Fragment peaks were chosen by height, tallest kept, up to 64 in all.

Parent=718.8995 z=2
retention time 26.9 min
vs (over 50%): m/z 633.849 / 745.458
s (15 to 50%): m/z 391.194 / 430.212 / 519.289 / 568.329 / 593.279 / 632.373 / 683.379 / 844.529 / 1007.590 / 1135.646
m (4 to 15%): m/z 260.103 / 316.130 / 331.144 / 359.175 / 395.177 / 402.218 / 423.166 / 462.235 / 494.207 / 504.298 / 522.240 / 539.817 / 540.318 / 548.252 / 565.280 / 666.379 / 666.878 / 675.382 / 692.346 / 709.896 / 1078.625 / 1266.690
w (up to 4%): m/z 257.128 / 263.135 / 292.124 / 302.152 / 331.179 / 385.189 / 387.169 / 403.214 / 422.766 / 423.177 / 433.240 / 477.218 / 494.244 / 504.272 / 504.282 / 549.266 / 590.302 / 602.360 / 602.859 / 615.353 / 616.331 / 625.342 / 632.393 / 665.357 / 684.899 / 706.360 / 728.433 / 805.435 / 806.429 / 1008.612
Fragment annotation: b3 (302.15) | a4 (331.18) | b4 (359.18) | y3 (391.19) | a5 (402.22) | y7++ (422.77) | b5 (430.21) | y8++ (504.30) | y4 (519.29) | y9++ (539.82) | y9++ isotope (540.32) | a6 (565.28) | y10++ (568.33) | b6 (593.28) | y5-NH3 (615.35) | y5 (632.37) | y11++ (633.85) | b12++ (666.38) | b12++ isotope (666.88) | y12++ (683.38) | b7 (692.35) | prec-H2O++ (709.90) | y6-NH3 (728.43) | y6 (745.46) | b8 (805.44) | y7 (844.53) | y8 (1007.59) | y9 (1078.63) | y10 (1135.65) | y11 (1266.69)
Interpretation: AVMGAYVLLKRES
Conf.: 0.99
Modified residues: none | Formula: C64H109N17O18S | Calculated monoisotopic mass: 1435.7857 Da | Precursor mass error: -0.9 ppm | Cleavages seen: 11 of 12 | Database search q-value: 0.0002 | Source protein: Signal peptidase complex catalytic subunit SEC11C (Sec11c, Q9D8V7) | Residues whose order the peaks leave open: R11-E12

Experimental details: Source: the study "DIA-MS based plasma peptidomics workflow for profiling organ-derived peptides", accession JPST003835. Sampled organism(s): Mus musculus. No protease was used to prepare these peptides. Spectra were acquired on timsTOF HT.